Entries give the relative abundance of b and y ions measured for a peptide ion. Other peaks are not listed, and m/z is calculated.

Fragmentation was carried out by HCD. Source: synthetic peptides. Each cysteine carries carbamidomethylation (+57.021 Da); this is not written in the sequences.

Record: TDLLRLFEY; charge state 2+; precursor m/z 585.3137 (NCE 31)
182.081 ... 1000 y1+ / 217.082 ... 800 b2+ / 988.546 ... 800 b8+ / 953.545 ... 710 y7+ / 859.504 ... 640 b7+ / 840.461 ... 600 y6+
727.377 ... 370 y5+ / 712.435 ... 310 b6+ / 330.166 ... 300 b3+ / 599.351 ... 290 b5+ / 1068.572 ... 160 y8+ / 311.124 ... 110 y2+
494.777 ... 50 b8++ / 356.721 ... 40 b6++ / 458.192 ... 40 y3+ / 300.179 ... 30 b5++ / 430.255 ... 30 b7++ / 443.250 ... 20 b4+
477.276 ... 20 y7++

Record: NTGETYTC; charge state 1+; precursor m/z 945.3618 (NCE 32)
280.096 ... 1000 y2+ / 216.098 ... 620 b2+ / 179.048 ... 410 y1+ / 402.162 ... 260 b4+ / 503.210 ... 210 b5+ / 443.159 ... 160 y3+
273.119 ... 110 b3+ / 544.207 ... 70 y4+ / 666.273 ... 70 b6+

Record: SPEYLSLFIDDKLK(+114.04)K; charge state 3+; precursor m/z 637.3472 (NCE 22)
863.475 ... 1000 y13++ / 660.880 ... 833 y10++ / 798.953 ... 819 y12++ / 717.422 ... 805 y11++ / 185.092 ... 472 b2+ / 314.135 ... 472 b3+
477.198 ... 250 b4+ / 590.282 ... 181 b5+ / 617.364 ... 181 y9++ / 560.822 ... 167 y8++ / 860.484 ... 139 y6+ / 373.232 ... 111 y5++
315.719 ... 83 y4++ / 487.287 ... 83 y7++ / 147.113 ... 69 y1+ / 937.467 ... 69 b8+ / 430.745 ... 56 y6++ / 745.457 ... 56 y5+
912.001 ... 56 y14++ / 973.568 ... 56 y7+ / 502.335 ... 42 y3+ / 630.430 ... 42 y4+ / 790.398 ... 42 b7+ / 1120.636 ... 42 y8+
389.251 ... 28 y2+ / 677.314 ... 28 b6+ / 882.464 ... 28 b14++ / 1165.578 ... 28 b10+

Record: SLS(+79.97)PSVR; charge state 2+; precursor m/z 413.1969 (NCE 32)
458.272 ... 1000 y4+ / 361.219 ... 400 y3+ / 175.119 ... 240 y1+ / 229.640 ... 220 y4++ / 201.123 ... 60 b2+ / 274.187 ... 50 y2+
368.122 ... 40 b3+

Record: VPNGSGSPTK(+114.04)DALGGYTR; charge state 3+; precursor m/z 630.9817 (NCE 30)
553.273 ... 1000 y5+ / 852.421 ... 500 y8+ / 666.357 ... 480 y6+ / 737.394 ... 320 y7+ / 646.833 ... 190 y11++ / 496.251 ... 170 y4+
599.278 ... 170 b7+ / 797.379 ... 120 b9+ / 790.887 ... 100 y15++ / 547.783 ... 90 y9++ / 847.908 ... 80 y16++ / 175.119 ... 70 y1+
896.435 ... 70 y17++ / 197.128 ... 60 b2+ / 1094.559 ... 60 y9+ / 577.775 ... 50 b11++ / 762.376 ... 50 y14++ / 455.225 ... 30 b5+
512.246 ... 30 b6+ / 311.171 ... 20 b3+ / 439.230 ... 20 y3+ / 520.262 ... 20 b10++ / 669.836 ... 20 b13++ / 690.349 ... 20 y12++
718.860 ... 20 y13++ / 1039.517 ... 20 b10+ / 1195.607 ... 20 y10+

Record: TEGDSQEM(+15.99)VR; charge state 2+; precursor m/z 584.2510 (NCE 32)
937.404 ... 1000 y8+ / 231.098 ... 530 b2+ / 765.356 ... 280 y6+ / 550.265 ... 250 y4+ / 175.119 ... 120 y1+ / 678.324 ... 120 y5+
274.187 ... 110 y2+ / 288.119 ... 100 b3+ / 421.223 ... 100 y3+ / 880.383 ... 100 y7+ / 383.182 ... 40 y6++ / 403.146 ... 40 b4+

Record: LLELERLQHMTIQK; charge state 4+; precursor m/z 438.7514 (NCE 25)
546.971 ... 1000 y13+++ / 509.277 ... 940 y12+++ / 698.890 ... 350 y11++ / 763.411 ... 150 y12++ / 227.175 ... 140 b2+ / 466.262 ... 110 y11+++
489.303 ... 110 y4+ / 642.348 ... 110 y10++ / 620.344 ... 90 y5+ / 147.113 ... 80 y1+ / 379.205 ... 50 y6++ / 757.403 ... 50 y6+
275.171 ... 40 y2+ / 682.871 ... 40 b11++ / 577.827 ... 30 y9++ / 388.255 ... 20 y3+ / 566.827 ... 20 b9++ / 995.588 ... 20 b8+
310.675 ... 10 y5++ / 356.218 ... 10 b3+ / 428.568 ... 10 y10+++

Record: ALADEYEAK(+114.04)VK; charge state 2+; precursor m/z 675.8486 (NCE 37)
185.128 ... 1000 b2+ / 559.356 ... 600 y4+ / 688.399 ... 450 y5+ / 851.462 ... 450 y6+ / 488.319 ... 430 y3+ / 1166.569 ... 290 y9+
1095.532 ... 250 y8+ / 980.505 ... 190 y7+ / 246.181 ... 160 y2+ / 147.113 ... 110 y1+ / 256.166 ... 110 b3+ / 371.193 ... 70 b4+
426.235 ... 20 y6++ / 500.235 ... 20 b5+ / 1105.516 ... 10 b9+

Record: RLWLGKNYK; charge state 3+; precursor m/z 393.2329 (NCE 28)
456.272 ... 1000 b3+ / 609.336 ... 850 y5+ / 147.113 ... 410 y1+ / 270.192 ... 340 b2+ / 424.219 ... 210 y3+ / 626.377 ... 180 b5+
569.356 ... 170 b4+ / 722.420 ... 170 y6+ / 228.640 ... 160 b3++ / 305.171 ... 140 y5++ / 552.314 ... 130 y4+ / 310.176 ... 110 y2+
754.472 ... 110 b6+ / 434.761 ... 100 b7++ / 516.293 ... 100 b8++ / 361.713 ... 40 y6++

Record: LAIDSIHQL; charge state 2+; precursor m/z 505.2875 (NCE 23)
825.446 ... 1000 y7+ / 712.362 ... 720 y6+ / 185.128 ... 630 b2+ / 896.484 ... 340 y8+ / 413.227 ... 330 y7++ / 597.336 ... 220 y5+
397.219 ... 120 y3+ / 298.213 ... 100 b3+ / 510.303 ... 60 y4+ / 448.745 ... 40 y8++ / 132.102 ... 30 y1+ / 260.160 ... 20 y2+
500.271 ... 20 b5+ / 750.414 ... 20 b7+

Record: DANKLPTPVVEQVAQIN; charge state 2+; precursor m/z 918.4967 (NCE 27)
542.293 ... 1000 b5+ / 740.394 ... 670 b7+ / 696.380 ... 560 b13++ / 646.846 ... 360 b12++ / 1035.583 ... 360 b10+ / 429.209 ... 350 b4+
852.470 ... 300 b16++ / 936.515 ... 290 b9+ / 731.899 ... 240 b14++ / 795.928 ... 210 b15++ / 1164.626 ... 180 b11+ / 374.203 ... 170 y3+
582.817 ... 170 b11++ / 246.145 ... 160 y2+ / 1391.753 ... 160 b13+ / 1292.684 ... 140 b12+ / 518.295 ... 130 b10++ / 1096.600 ... 110 y10+
445.241 ... 90 y4+ / 639.346 ... 90 b6+ / 301.114 ... 80 b3+ / 1294.700 ... 80 y12+ / 1462.790 ... 80 b14+ / 133.061 ... 70 y1+
768.443 ... 70 y14++ / 801.410 ... 60 y7+ / 672.367 ... 50 y6+ / 187.071 ... 40 b2+ / 468.761 ... 40 b9++ / 544.309 ... 40 y5+
860.983 ... 30 y16++ / 1197.647 ... 20 y11+ / 419.227 ... 10 b8++

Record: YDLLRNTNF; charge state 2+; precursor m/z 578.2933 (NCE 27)
279.098 ... 1000 b2+ / 877.489 ... 900 y7+ / 992.516 ... 720 y8+ / 764.405 ... 610 y6+ / 990.500 ... 560 b8+ / 651.321 ... 510 y5+
166.086 ... 470 y1+ / 876.457 ... 430 b7+ / 392.182 ... 390 b3+ / 280.129 ... 220 y2+ / 661.367 ... 170 b5+ / 775.410 ... 160 b6+
495.754 ... 130 b8++ / 438.732 ... 110 b7++ / 439.248 ... 80 y7++ / 505.266 ... 40 b4+ / 381.177 ... 20 y3+ / 388.208 ... 20 b6++
495.220 ... 10 y4+

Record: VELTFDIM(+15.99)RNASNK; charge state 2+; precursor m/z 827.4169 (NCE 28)
229.118 ... 1000 b2+ / 713.361 ... 800 y12++ / 818.429 ... 620 b7+ / 656.819 ... 370 y11++ / 348.188 ... 320 y3+ / 261.156 ... 300 y2+
342.202 ... 280 b3+ / 1064.515 ... 280 y9+ / 777.883 ... 270 y13++ / 443.250 ... 260 b4+ / 949.488 ... 250 y8+ / 1211.584 ... 250 y10+
147.113 ... 200 y1+ / 705.345 ... 200 b6+ / 1312.631 ... 190 y11+ / 836.404 ... 170 y7+ / 689.369 ... 140 y6+ / 606.296 ... 130 y10++
1393.678 ... 120 b12+ / 1306.646 ... 100 b11+ / 1425.715 ... 90 y12+ / 419.225 ... 80 y4+ / 533.268 ... 80 y5+ / 1507.721 ... 80 b13+
653.827 ... 60 b11++ / 590.318 ... 50 b5+ / 754.364 ... 50 b13++ / 475.248 ... 40 y8++ / 618.308 ... 40 b10++ / 1121.566 ... 40 b9+
1235.609 ... 40 b10+ / 532.761 ... 30 y9++ / 697.343 ... 20 b12++

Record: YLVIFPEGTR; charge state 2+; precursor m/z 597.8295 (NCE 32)
819.436 ... 1000 y7+ / 706.352 ... 920 y6+ / 918.504 ... 920 y8+ / 277.155 ... 910 b2+ / 559.283 ... 680 y5+ / 376.223 ... 310 b3+
919.492 ... 280 b8+ / 333.188 ... 110 y3+ / 353.680 ... 70 y6++ / 280.145 ... 60 y5++ / 1031.588 ... 60 y9+ / 175.119 ... 40 y1+
489.307 ... 30 b4+ / 462.231 ... 20 y4+